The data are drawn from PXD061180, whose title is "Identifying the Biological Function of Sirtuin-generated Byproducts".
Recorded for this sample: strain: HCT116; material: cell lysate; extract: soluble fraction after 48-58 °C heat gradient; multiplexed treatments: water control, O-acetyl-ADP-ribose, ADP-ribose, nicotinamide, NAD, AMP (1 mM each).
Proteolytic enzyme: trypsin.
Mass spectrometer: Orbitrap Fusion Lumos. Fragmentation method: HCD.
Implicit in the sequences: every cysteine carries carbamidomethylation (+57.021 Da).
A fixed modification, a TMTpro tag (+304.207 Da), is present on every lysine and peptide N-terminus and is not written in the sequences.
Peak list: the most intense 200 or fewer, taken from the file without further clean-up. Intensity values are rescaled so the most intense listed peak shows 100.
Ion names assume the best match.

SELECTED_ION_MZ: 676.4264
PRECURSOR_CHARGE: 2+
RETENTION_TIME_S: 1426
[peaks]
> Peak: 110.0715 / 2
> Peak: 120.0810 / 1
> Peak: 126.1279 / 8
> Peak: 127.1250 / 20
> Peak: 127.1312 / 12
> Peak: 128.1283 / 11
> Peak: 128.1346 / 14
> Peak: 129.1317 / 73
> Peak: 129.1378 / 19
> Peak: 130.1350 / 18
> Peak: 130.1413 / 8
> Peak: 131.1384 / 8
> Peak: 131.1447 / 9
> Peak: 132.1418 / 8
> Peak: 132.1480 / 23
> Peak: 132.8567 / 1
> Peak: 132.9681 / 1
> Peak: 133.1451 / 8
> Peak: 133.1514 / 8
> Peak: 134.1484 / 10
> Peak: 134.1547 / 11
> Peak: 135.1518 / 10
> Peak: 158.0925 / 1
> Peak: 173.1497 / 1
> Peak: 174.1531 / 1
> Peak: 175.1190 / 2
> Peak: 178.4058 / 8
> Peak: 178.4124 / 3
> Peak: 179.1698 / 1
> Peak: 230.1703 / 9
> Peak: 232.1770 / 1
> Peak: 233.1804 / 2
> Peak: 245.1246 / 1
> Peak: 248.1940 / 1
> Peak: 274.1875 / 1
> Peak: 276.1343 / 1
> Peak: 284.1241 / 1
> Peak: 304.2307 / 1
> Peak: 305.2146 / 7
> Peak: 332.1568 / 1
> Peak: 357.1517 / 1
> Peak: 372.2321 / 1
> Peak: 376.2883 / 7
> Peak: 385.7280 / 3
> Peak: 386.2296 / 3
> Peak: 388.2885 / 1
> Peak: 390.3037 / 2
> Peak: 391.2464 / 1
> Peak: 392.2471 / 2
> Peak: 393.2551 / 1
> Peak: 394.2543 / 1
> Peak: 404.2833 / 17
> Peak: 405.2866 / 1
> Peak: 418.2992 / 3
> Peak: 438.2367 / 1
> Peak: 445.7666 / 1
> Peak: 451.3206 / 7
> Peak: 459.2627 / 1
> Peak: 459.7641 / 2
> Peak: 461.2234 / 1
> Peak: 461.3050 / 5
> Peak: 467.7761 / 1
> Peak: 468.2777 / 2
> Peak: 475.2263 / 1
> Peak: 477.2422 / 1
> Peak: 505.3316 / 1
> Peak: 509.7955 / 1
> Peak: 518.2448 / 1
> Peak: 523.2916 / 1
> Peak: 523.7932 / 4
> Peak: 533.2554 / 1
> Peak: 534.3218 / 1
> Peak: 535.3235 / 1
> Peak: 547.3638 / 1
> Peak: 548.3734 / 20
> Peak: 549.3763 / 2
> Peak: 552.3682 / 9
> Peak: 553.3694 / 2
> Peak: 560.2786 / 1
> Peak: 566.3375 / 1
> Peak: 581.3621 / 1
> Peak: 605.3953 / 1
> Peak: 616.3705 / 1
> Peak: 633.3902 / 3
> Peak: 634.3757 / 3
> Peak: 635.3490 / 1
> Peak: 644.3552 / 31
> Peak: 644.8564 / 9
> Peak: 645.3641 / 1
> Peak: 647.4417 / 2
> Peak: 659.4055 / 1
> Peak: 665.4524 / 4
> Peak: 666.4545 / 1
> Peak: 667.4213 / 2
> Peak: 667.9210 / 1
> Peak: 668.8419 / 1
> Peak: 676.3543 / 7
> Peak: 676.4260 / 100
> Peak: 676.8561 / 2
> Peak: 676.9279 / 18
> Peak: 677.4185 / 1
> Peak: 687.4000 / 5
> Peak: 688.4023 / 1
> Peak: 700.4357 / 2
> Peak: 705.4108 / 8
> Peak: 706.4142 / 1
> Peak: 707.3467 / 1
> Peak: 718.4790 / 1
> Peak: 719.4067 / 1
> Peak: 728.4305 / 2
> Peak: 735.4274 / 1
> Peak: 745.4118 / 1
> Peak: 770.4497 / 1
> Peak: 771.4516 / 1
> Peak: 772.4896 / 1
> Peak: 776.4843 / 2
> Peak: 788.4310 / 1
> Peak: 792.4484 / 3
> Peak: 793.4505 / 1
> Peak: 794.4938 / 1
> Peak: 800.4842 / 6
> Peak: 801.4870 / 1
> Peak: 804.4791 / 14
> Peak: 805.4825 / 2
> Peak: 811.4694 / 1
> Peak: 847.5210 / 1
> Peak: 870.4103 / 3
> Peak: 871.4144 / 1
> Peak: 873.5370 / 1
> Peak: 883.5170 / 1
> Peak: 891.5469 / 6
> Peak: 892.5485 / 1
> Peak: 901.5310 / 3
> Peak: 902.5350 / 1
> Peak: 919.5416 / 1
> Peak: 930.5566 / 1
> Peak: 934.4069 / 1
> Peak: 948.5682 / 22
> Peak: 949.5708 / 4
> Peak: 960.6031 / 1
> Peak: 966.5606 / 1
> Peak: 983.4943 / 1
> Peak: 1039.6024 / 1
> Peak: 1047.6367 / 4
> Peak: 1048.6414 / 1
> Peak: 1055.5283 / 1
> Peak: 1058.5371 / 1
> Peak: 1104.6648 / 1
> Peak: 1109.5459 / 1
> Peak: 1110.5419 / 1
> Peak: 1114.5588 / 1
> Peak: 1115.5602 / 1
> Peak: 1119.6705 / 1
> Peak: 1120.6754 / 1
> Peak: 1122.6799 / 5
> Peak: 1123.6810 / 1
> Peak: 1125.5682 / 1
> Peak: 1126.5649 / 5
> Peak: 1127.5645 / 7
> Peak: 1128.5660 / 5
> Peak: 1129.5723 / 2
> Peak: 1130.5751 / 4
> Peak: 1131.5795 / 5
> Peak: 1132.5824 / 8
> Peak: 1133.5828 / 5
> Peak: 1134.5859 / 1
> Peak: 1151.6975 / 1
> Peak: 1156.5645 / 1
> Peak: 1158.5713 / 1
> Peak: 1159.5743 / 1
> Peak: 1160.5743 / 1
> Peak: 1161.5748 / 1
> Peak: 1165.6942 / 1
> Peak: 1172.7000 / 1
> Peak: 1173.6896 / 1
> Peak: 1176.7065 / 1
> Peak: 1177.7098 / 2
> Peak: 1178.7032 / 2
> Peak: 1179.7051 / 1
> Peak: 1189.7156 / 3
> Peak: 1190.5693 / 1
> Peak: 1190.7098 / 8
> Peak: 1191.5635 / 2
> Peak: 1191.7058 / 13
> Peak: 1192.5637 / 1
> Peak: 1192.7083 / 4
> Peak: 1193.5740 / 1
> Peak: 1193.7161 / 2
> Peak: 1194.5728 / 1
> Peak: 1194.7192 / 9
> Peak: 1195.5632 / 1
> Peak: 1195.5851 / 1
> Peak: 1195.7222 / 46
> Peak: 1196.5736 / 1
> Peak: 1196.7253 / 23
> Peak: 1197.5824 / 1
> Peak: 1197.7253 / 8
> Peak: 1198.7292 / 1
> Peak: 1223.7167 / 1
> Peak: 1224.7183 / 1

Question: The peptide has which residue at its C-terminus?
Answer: Lysine, K.

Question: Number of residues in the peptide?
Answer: The peptide is 7 residues long.

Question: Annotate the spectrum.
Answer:
y1: 451.3206
y2: 548.3734
y3: 647.4417
y4: 718.4790
y5: 847.5210
y6: 960.6031
b1: 392.2471
b2: 505.3316
b3: 634.3757
b4: 705.4108
b5: 804.4791
b6: 901.5310
b4-18: 687.4000
b6-18: 883.5170
a4: 677.4185
a5: 776.4843
a6: 873.5370
prec-18^2: 667.4213
prec^2: 676.4260
tag ion: 305.2146
reporter: 126.1279
reporter: 127.1250
reporter: 127.1312
reporter: 128.1283
reporter: 128.1346
reporter: 129.1317
reporter: 129.1378
reporter: 130.1350
reporter: 130.1413
reporter: 131.1384
reporter: 131.1447
reporter: 132.1418
reporter: 132.1480
reporter: 133.1451
reporter: 133.1514
reporter: 134.1484
reporter: 134.1547
reporter: 135.1518
y2 M+1: 549.3763
prec-18^2 M+1: 667.9210
prec^2 M+1: 676.9279
b4-18 M+1: 688.4023
b4 M+1: 706.4142
b5 M+1: 805.4825
b6 M+1: 902.5350

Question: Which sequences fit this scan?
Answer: SLEAVPK
Match probability: 0.99
Other possibilities: n/a